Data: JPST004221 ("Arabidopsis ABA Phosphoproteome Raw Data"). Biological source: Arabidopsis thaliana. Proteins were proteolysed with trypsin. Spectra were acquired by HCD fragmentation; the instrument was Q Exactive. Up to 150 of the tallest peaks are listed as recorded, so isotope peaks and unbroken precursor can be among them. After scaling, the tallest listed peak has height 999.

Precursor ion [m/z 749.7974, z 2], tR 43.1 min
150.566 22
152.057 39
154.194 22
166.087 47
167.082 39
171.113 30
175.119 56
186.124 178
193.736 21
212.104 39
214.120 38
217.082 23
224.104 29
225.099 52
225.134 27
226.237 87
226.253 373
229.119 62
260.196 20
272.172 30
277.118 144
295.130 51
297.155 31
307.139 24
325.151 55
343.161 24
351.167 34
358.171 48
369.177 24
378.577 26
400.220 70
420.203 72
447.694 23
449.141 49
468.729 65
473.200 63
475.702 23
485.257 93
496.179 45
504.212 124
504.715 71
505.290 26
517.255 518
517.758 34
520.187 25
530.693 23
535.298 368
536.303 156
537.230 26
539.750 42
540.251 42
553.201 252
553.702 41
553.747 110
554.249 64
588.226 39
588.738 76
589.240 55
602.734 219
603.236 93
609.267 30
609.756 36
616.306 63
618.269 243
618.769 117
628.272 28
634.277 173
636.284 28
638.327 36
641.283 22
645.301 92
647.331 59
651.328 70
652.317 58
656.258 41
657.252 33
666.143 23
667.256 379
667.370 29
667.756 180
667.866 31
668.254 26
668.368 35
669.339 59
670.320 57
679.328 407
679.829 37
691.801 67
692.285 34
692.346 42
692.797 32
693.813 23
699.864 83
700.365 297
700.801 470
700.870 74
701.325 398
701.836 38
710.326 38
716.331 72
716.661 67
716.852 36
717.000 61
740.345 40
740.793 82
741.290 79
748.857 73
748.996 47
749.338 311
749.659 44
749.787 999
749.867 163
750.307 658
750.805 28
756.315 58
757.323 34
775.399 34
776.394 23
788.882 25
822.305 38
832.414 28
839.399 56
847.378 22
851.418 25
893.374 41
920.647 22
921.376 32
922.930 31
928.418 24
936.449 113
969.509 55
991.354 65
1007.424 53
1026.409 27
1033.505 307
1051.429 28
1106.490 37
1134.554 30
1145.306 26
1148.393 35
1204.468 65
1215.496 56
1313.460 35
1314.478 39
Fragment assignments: 166.087 is y1; 186.124 is b2; 225.134 is b3-H2O; 277.118 is y2-H2O; 295.130 is y2; 325.151 is internal NVE-H2O; 343.161 is internal NVE; 358.171 is b4; 473.200 is b5; 496.179 is b9^2; 504.212 is b10-H3PO4^2; 504.715 is b10-H3PO4^2+i; 553.201 is b10^2; 553.702 is b10^2+i; 553.747 is b11-H3PO4^2; 554.249 is b11-H3PO4^2+i; 588.226 is b6; 602.734 is b11^2; 603.236 is b11^2+i; 618.269 is b12-H3PO4^2; 618.769 is b12-H3PO4^2+i; 628.272 is y5-NH3; 645.301 is y5; 657.252 is b7-H3PO4; 667.256 is b12^2; 667.756 is b12^2+i; 668.254 is b12^2+2i; 700.801 is parent-H3PO4^2; 740.793 is parent-H2O^2; 741.290 is parent-H2O^2+i; 756.315 is b8-H3PO4; 757.323 is b8-H3PO4+i; 893.374 is b9-H3PO4; 928.418 is y8-H3PO4; 991.354 is b9; 1007.424 is b10-H3PO4; 1106.490 is b11-H3PO4; 1204.468 is b11; 1215.496 is y11-H3PO4; 1313.460 is y11
Top candidate: GKGDDDS[Phospho]VHNVEF
ID confidence: 99%
Formula: C59H88N17O27P | Mass error: +2.0 ppm | Share of listed intensity explained: 30% | Cleavages seen: 9 of 12 | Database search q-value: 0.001 | Measured neutral mass: 1497.580 Da | Specificity: one end was not made by the enzyme | Order not shown by the fragments: G1-K2, G3-D4, S7-V8